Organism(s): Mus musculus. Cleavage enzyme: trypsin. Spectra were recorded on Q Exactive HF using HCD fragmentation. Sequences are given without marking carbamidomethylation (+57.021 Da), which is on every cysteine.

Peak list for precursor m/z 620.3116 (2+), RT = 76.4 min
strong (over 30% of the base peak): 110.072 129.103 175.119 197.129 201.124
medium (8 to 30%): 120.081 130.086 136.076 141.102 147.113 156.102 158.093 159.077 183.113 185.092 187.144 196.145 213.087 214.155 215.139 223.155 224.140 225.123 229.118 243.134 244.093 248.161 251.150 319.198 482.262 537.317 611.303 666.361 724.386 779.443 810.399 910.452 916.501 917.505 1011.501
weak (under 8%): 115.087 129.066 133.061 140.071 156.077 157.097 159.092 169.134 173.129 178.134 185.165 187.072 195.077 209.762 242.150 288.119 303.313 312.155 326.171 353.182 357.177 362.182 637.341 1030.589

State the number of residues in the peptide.
Residues: 11.

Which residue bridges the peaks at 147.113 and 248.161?
The gap comes to 101.048. The residue that fits is threonine (T), residue mass 101.048.

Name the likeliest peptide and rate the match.
DITGELEYATK [0.99]

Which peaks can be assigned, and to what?
y1	147.11
y2	248.16
y3	319.20
y4	482.26
y5	611.30
y6	724.39
y8	910.45
y9	1011.50
b2	229.12
y1-H2O	129.10
y1-NH3	130.09
b3-H2O	312.16
a2	201.12
internal TGE	288.12
Y immonium	136.08

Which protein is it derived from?
PITH domain-containing protein 1 (Pithd1, Q8BWR2), residues 132 to 142.

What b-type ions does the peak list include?
b2.

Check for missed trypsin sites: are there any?
Zero missed sites.